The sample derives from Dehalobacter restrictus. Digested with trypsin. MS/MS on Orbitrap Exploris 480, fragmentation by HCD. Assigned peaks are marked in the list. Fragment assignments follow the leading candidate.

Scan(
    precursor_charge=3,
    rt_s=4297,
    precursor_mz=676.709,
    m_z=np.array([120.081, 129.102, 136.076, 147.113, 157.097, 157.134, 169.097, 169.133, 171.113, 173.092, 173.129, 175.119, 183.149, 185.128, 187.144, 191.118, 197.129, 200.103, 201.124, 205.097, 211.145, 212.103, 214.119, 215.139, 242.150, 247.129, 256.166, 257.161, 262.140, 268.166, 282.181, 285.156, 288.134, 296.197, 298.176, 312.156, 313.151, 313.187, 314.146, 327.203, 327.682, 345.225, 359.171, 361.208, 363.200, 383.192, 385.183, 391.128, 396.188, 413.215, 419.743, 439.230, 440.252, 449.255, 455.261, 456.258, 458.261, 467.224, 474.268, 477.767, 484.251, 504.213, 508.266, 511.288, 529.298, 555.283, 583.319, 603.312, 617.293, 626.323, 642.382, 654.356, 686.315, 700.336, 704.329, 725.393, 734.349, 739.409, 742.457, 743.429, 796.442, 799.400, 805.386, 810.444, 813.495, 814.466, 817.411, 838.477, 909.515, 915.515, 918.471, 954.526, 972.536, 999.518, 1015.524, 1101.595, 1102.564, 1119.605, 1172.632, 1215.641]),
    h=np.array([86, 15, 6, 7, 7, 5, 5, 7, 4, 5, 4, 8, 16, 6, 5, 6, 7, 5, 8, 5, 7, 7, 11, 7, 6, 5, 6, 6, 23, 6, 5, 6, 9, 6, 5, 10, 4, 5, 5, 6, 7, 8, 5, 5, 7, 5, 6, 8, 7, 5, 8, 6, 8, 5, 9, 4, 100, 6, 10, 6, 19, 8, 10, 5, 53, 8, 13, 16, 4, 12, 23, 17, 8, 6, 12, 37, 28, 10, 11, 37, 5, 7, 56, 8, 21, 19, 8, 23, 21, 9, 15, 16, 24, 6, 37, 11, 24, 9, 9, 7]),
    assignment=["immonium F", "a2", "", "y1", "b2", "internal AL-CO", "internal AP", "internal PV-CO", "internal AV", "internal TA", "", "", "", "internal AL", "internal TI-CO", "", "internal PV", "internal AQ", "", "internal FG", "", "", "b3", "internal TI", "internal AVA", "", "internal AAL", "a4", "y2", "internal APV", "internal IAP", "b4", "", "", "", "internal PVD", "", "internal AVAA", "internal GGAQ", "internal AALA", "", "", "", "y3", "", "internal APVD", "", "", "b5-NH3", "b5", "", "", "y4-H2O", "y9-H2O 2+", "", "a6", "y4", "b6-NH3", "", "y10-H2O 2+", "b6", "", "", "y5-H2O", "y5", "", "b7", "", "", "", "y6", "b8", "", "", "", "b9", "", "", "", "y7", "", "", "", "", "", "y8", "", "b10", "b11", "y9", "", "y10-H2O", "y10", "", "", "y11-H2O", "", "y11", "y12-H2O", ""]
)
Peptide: VGGAQAVAALAFGTATIAPVDK
Posterior probability: 99%
Calculated mass: 2027.1051 Da
Bond coverage: 20 of 21
Protein match: Histidinol dehydrogenase (hisD, A0A857DL73)
Residues: 184-205
Observed mass: 2027.105 Da
Residues whose order the peaks leave open: V1-G2